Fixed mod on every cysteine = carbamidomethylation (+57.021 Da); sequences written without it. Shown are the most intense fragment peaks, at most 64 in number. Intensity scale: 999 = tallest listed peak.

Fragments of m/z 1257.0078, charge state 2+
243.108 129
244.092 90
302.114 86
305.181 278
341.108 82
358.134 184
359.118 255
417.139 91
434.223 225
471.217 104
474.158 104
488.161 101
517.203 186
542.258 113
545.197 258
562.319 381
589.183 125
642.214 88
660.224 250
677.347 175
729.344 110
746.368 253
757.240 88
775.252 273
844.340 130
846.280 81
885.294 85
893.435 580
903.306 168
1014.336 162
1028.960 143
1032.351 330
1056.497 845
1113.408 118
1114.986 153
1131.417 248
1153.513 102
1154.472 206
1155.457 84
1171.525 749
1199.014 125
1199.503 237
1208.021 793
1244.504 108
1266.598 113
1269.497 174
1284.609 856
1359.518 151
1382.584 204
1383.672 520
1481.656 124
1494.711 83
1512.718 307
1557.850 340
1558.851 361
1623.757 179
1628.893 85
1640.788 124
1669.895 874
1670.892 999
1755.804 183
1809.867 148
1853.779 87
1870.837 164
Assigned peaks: 244.092 = b3, 302.114 = internal DW, 305.181 = y3, 341.108 = b4-18, 359.118 = b4, 417.139 = internal DWD, 434.223 = y4, 474.158 = internal DGDW, 488.161 = internal DDQE, 517.203 = a5, 545.197 = b5, 562.319 = y5, 642.214 = b6-18, 660.224 = b6, 677.347 = y6, 746.368 = y7-98, 757.240 = b7-18, 775.252 = b7, 844.340 = y7, 885.294 = b8-18, 893.435 = y8-98, 903.306 = b8, 1014.336 = b9-18, 1028.960 = y17-98(2+), 1032.351 = b9, 1056.497 = y9-98, 1113.408 = b10-18, 1114.986 = y19-98(2+), 1131.417 = b10, 1154.472 = y9, 1155.457 = y19-17(2+), 1171.525 = y10-98, 1208.021 = parent-98(2+), 1244.504 = b11, 1269.497 = y10, 1284.609 = y11-98, 1359.518 = b12, 1382.584 = y11, 1383.672 = y12-98, 1481.656 = y12, 1512.718 = y13-98, 1640.788 = y14-98, 1755.804 = y15-98, 1853.779 = y15, 1870.837 = y16-98
Best hit: ADGDWDDQEVLDYFS[Phospho]DKESAK - very strong
Mods: phosphorylation on S15
Formula: C105H150N25O45P
Precursor mass error: +2.2 ppm
Matched intensity: 71%
Protein match: Bcl-2-associated transcription factor 1 (Bclaf1, Q8K019)

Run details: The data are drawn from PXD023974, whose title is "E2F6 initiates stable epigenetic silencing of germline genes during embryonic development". Organism of origin: Mus musculus. Recorded for this sample: strain: E14TG2a embryonic stem cells; material: nuclear extract; genotype: control (no tagged E2F6); treatment: anti-HA immunoprecipitation. Source instrument: Q Exactive Plus.